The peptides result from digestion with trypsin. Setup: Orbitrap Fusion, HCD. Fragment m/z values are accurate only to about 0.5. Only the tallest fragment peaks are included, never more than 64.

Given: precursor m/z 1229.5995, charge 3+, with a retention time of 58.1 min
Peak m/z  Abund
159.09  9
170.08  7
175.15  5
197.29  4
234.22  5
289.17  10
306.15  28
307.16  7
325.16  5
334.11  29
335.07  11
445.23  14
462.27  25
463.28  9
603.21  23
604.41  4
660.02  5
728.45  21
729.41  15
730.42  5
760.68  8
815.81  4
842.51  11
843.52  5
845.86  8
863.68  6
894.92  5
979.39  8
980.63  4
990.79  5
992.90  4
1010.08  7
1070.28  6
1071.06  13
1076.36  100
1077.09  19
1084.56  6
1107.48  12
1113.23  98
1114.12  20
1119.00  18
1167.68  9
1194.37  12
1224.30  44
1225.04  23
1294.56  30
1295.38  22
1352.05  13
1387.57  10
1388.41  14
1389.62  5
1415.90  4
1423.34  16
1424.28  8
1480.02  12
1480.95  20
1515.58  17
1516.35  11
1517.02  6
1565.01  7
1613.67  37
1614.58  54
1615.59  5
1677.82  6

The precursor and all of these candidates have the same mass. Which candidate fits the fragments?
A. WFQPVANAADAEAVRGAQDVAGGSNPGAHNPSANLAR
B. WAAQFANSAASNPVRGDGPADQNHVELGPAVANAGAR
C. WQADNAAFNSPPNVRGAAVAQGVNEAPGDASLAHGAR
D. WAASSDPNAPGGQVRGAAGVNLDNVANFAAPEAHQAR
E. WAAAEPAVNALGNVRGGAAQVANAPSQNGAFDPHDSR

Answer A: WFQPVANAADAEAVRGAQDVAGGSNPGAHNPSANLAR.

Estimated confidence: almost certain
Identified fragments: 175.15 y1, 728.45 y7, 842.51 y8, 979.39 y9, 1107.48 y11, 660.02 y13(2+), 760.68 y16(2+), 1194.37 y25(2+), 1294.56 y27(2+), 1352.05 y28(2+), 1480.02 y31(2+), 1515.58 y32(2+), 1565.01 y33(2+), 1613.67 y34(2+), 1677.82 y35(2+), 1167.68 y36(3+), 334.11 b2, 462.27 b3, 1084.56 b21(2+), 1113.23 b22(2+), 1423.34 b29(2+), 445.23 b3-17, 306.15 a2, 1387.57 y29(2+) or y14-18, 159.09 immonium W, 463.28 b3+i